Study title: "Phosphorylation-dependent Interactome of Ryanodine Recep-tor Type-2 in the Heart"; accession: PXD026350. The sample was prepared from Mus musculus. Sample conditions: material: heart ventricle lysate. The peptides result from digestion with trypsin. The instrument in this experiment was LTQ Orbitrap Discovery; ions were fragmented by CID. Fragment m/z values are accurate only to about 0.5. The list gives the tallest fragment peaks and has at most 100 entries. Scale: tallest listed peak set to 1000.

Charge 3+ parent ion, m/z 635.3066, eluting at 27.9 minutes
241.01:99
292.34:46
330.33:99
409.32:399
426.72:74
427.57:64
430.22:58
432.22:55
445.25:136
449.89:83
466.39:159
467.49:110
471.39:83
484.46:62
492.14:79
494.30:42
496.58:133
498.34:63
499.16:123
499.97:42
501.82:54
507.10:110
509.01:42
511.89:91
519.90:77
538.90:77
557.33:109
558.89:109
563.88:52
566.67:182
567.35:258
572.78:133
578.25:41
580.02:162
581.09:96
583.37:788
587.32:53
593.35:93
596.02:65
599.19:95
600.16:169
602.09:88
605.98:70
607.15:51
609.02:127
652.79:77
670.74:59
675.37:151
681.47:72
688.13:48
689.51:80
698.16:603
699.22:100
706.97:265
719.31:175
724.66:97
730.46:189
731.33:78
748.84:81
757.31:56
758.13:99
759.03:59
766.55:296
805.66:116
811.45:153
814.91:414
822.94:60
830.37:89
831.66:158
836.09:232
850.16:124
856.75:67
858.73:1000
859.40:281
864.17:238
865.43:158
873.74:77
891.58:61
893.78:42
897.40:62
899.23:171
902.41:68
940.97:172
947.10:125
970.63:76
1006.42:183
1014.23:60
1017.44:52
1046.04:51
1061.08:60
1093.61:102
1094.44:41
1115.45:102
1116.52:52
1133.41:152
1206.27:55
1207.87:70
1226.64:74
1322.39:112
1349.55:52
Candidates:
* TSSDTAKVTN[Deamidated]SLDSSPHR 0.85
* none of these 0.15
Mods: deamidation on N10
Precursor error: +3.2 ppm
Bonds covered: 10 of 17
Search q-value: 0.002
Protein: Ryanodine receptor 2 (Ryr2, E9Q401)
Protein positions: 4535-4552
Taxon: Mus musculus
Residues whose order the peaks leave open: T1-S2, D4-T5, A6-T9, P16-H17
Explained peaks: {"y3": 409.32, "y5": 583.37, "y5^2": 292.34, "y6": 698.16, "y7": 811.45, "y8^2": 449.89, "y13^2": 706.97, "y15^2": 814.91, "y16^2": 858.73, "y16^3": 572.78, "b5": 492.14, "b9": 891.58, "b10": 1006.42, "b11": 1093.61, "b17^2": 865.43, "y6 13C": 699.22, "b11 13C": 1094.44}